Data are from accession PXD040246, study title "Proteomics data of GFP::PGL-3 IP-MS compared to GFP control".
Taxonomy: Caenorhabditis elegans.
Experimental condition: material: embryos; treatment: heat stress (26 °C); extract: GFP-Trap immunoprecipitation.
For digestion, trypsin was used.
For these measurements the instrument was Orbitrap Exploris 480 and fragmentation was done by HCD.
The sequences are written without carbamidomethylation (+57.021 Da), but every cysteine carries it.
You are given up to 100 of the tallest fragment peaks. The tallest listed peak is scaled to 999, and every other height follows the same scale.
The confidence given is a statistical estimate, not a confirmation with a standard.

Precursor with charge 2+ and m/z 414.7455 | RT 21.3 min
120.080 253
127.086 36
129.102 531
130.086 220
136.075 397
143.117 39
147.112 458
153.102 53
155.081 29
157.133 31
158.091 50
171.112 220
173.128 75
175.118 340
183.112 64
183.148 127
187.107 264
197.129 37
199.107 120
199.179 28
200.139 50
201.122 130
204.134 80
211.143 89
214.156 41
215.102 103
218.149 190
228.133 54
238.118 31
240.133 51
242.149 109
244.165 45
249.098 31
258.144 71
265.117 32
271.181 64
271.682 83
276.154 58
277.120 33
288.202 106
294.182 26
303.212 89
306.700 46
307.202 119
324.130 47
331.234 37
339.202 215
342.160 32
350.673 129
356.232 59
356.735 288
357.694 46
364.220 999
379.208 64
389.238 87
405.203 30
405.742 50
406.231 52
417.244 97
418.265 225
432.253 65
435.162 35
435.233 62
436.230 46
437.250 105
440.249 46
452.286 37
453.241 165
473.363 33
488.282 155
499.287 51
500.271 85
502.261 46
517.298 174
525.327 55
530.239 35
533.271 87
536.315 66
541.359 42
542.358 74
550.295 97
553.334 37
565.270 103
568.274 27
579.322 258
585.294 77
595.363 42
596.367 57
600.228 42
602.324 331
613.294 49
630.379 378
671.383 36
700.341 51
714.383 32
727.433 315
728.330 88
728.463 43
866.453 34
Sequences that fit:
- TPLQIEK	confident
Modified residues: none | Formula: C37H65N9O12 | Calculated monoisotopic mass: 827.4753 Da | Intensity explained: 38% | Cleavages seen: 6 of 6 | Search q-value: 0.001 | Source protein: T-box transcription factor 18 (sea-1, O02073) | Protein's organism: Caenorhabditis elegans | Observed mass: 827.476 Da | Residues the ladder does not order: none
Assignments: [(147.112, "y1 +K"), (276.154, "y2 +E"), (389.238, "y3 +I"), (517.298, "y4 +Q"), (630.379, "y5 +L"), (727.433, "y6 +P"), (364.220, "y6++"), (199.107, "b2 +TP"), (440.249, "b4 +LQ"), (553.334, "b5 +I"), (129.102, "y1-H2O"), (130.086, "y1-NH3"), (258.144, "y2-H2O"), (499.287, "y4-H2O"), (500.271, "y4-NH3"), (294.182, "b3-H2O"), (171.112, "a2"), (405.742, "prec-H2O++"), (406.231, "prec-NH3++"), (339.202, "internal PLQ"), (452.286, "internal PLQI")]